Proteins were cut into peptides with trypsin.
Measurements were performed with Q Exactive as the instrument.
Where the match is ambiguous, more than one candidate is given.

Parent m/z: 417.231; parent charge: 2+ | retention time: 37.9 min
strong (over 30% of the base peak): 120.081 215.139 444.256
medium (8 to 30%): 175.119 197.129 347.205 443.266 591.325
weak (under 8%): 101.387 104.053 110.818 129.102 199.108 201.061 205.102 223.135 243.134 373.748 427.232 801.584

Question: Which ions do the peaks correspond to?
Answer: 175.119: y1 +R; 347.205: y3 +TA; 444.256: y4 +P; 591.325: y5 +F; 243.134: b2 +EL; 427.232: y4-NH3; 215.139: a2; 199.108: internal PT; 120.081: immonium F

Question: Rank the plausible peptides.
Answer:
- ELFPTAR, 95%

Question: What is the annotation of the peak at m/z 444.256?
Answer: m/z 444.256: y4, the last 4 residues (PTAR), charge 1+.

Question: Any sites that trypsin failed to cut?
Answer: Count: 0.